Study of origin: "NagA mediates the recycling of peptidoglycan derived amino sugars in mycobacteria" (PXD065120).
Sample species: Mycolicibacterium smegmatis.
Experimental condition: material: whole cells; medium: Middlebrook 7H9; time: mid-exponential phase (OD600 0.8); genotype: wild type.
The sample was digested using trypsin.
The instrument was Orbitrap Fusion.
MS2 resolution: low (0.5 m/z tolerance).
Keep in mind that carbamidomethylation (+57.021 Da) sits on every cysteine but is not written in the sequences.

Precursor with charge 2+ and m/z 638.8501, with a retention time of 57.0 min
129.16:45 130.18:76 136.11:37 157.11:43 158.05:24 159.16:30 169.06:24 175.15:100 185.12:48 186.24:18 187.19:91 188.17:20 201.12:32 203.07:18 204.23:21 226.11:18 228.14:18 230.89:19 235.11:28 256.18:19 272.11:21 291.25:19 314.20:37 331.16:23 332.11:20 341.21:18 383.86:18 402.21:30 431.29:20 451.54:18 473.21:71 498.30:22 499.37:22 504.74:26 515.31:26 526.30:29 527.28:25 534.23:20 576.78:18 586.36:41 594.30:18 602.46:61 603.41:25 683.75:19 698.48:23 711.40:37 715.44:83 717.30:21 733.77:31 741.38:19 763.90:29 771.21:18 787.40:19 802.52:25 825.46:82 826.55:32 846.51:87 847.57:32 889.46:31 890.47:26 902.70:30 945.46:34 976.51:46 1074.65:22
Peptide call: TTEVMLSGAIVR 0.99
Modifications: none
Formula: C54H97N15O18S
Monoisotopic mass: 1275.6857 Da
Precursor error: -0.0 ppm
Bonds covered: 6 of 11
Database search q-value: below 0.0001
Taxon: Mycolicibacterium smegmatis
Measured neutral mass: 1275.686 Da
Stretches of unproven order: G8-R12
Fragment assignments: {"515.31": "y5", "602.46": "y6", "715.44": "y7", "846.51": "y8", "945.46": "y9", "473.21": "y9++", "1074.65": "y10", "203.07": "b2", "431.29": "b4", "157.11": "y1-H2O", "256.18": "y2-H2O", "498.30": "y5-NH3", "698.48": "y7-NH3", "185.12": "b2-H2O", "314.20": "b3-H2O", "534.23": "a5", "175.15": "y1 or a2", "603.41": "y6 M+1", "847.57": "y8 M+1"}